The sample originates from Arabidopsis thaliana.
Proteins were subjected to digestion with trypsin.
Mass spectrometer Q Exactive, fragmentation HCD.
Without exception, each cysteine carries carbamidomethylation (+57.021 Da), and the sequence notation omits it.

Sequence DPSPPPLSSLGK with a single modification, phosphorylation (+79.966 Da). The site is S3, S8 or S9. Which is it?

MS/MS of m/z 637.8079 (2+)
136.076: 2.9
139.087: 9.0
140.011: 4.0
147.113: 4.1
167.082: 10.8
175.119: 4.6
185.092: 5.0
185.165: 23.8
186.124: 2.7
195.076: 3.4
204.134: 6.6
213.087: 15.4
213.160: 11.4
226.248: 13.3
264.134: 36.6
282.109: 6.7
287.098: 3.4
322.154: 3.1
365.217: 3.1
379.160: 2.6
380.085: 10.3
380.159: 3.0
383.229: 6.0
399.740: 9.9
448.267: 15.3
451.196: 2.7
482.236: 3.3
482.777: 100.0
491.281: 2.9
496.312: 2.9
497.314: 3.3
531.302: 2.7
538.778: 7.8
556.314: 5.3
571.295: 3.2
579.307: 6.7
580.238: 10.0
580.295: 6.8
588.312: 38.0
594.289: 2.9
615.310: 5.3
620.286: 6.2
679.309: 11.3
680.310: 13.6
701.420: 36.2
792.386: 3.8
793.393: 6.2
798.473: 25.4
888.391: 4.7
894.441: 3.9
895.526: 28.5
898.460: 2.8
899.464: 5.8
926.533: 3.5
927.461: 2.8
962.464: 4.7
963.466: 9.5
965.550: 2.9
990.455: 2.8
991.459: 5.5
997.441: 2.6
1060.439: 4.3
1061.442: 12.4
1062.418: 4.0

The evidence from y(7)+ at 701.420, y(8)+ at 798.473 and y(9)+ at 895.526 fits S3 and not S8. Modification at S3 explains y(7)+ at 701.420, y(8)+ at 798.473 and y(9)+ at 895.526; modification at S9 does not. The site turns out to be S3: DPS[Phospho]PPPLSSLGK.

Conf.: confident
Peaks accounted for: 147.113 (y(1)+), 204.134 (y(2)+), 491.281 (y(5)+), 701.420 (y(7)+), 798.473 (y(8)+), 399.740 (y(8)++), 895.526 (y(9)+), 448.267 (y(9)++), 580.295 (y(11)++), 213.087 (b(2)+), 380.085 (b(3)+), 186.124 (y(2)-H2O+), 482.777 (y(10)-H3PO4++), 531.302 (y(11)-H3PO4++), 195.076 (b(2)-H2O+), 282.109 (b(3)-H3PO4+), 379.160 (b(4)-H3PO4+), 185.092 (a(2)+)